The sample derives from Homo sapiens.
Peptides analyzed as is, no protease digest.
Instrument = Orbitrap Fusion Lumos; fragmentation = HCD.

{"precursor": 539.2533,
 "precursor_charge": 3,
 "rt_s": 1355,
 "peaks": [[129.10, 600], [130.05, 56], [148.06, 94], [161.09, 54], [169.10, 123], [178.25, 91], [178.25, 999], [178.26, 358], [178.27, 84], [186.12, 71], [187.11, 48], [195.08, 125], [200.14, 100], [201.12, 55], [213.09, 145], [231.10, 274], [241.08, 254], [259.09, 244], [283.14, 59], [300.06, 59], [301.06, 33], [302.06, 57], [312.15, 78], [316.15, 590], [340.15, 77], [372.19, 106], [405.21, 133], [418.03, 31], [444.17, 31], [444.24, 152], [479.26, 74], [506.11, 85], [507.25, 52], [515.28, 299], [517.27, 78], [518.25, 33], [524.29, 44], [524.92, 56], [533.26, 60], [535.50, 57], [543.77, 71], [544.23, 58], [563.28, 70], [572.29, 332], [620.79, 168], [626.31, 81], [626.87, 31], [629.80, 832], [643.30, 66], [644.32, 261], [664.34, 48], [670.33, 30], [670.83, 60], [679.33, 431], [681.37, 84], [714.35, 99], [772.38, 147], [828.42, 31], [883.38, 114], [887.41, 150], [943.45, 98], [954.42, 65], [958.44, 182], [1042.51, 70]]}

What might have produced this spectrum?
EEVDGKADGAEAKPAE
Conf.: 99%
Close rivals: -

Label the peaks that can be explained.
629.80	y13++
316.15	y3
679.33	y14++
572.29	y12++
515.28	y5
231.10	a2
644.32	y6
241.08	b2-H2O
259.09	b2
958.44	y10
620.79	y13-H2O++
444.24	y4
887.41	y9
772.38	y8
169.10	int. PA
883.38	b9-H2O
372.19	int. DGKA
200.14	int. KA
148.06	y1
626.31	y6-H2O
340.15	b3-H2O
186.12	int. GK
543.77	y11++
563.28	y12-H2O++
954.42	b10-H2O
130.05	y1-H2O
670.33	y14-H2O++

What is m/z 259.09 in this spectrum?
The annotation at m/z 259.09 is b2, which stands for the first 2 residues (EE), charge 1+.

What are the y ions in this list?
y1, y3, y4, y5, y6, y8, y9, y10, y11, y12, y13 and y14.

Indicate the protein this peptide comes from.
Myosin-9 (MYH9, P35579), residues 1945 to 1960.

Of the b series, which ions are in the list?
b2.